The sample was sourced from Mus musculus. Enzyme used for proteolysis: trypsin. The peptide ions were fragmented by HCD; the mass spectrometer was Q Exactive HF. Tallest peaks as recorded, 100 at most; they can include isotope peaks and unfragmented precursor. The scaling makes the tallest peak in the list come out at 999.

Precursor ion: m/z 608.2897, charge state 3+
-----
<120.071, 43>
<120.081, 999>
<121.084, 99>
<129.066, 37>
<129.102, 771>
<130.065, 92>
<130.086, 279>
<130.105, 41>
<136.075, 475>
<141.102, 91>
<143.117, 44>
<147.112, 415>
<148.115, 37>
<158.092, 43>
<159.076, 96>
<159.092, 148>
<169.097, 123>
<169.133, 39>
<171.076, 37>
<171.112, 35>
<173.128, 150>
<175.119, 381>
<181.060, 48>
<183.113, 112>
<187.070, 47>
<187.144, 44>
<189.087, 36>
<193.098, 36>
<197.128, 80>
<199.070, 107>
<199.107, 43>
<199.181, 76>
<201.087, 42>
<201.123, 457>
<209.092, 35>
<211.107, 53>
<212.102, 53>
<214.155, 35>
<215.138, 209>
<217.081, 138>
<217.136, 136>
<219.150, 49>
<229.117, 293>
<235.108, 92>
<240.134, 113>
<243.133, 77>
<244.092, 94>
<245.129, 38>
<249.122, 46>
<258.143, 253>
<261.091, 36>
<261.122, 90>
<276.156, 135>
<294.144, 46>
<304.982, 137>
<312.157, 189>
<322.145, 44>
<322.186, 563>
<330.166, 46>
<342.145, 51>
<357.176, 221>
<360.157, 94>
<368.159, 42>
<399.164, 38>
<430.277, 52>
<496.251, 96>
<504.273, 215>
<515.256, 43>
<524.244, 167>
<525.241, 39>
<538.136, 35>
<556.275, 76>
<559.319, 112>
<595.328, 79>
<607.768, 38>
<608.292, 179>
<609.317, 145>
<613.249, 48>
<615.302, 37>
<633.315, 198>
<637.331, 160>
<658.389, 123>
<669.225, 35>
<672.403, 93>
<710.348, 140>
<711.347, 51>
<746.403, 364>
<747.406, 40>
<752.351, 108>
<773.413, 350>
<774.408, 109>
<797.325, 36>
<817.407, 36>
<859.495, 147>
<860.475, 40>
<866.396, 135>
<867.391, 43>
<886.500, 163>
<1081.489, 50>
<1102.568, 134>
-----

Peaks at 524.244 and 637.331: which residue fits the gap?
The gap comes to 113.087. The residue that fits is leucine or isoleucine (L/I), residue mass 113.084.

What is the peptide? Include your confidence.
EVMLTPASQNDLSDFR
How sure: 0.99

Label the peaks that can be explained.
120.081  Imm-F
121.084  Imm-F+i
158.092  y1-NH3
175.119  y1
201.123  a2
211.107  b2-H2O
229.117  b2
322.186  y2
342.145  b3-H2O
357.176  internal TPAS
360.157  b3
524.244  y4
556.275  b5-H2O
608.292  precursor^3
637.331  y5
752.351  y6
866.396  y7
1081.489  y9